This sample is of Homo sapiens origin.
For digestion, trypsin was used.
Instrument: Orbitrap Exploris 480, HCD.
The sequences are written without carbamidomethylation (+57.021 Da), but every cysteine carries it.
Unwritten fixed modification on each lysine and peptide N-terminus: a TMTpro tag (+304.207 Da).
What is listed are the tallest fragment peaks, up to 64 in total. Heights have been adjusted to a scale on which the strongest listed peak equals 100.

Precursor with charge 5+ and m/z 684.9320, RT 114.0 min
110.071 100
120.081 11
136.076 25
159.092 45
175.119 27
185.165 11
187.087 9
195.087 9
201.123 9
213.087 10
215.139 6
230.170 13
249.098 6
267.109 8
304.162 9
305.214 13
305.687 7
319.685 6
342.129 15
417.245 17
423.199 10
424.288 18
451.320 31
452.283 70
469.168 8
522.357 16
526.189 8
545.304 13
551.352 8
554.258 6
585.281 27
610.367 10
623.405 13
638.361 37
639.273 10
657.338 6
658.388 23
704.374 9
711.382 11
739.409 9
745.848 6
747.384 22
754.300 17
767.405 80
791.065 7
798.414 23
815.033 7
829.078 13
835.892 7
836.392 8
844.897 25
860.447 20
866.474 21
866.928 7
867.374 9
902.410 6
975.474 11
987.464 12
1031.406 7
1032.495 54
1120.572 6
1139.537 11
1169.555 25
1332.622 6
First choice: FWEVISDEHGIDPTGTYHGDSDLQLER (secure)
Mass error: +0.2 ppm | Intensity explained: 72% | Cleavages seen: 18 of 26 | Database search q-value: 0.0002 | Stretches of unproven order: I5-H9, G10-I11, P13-T14, G15-T16, S21-D22
Matched peaks: y1 175.12; y2 304.16; y3 417.25; y4 545.30; y5 658.39; y7 860.45; y8 975.47; y9 1032.50; y10 1169.56; y10²⁺ 585.28; y11 1332.62; y13²⁺ 745.85; y15²⁺ 844.90; y16²⁺ 902.41; y18²⁺ 987.46; b1 452.28; b2 638.36; b3 767.41; b4 866.47; b12²⁺ 866.93; y15-H2O²⁺ 835.89; y15-NH3²⁺ 836.39; a1 424.29; a2 610.37; a3 739.41; internal HG 195.09; internal IS 201.12; internal DP 213.09; internal EH-H2O 249.10; internal EH 267.11; internal HGID 423.20; internal SDEH 469.17; imm(H) 110.07; imm(F) 120.08; imm(Y) 136.08; imm(W) 159.09; intact tag 305.21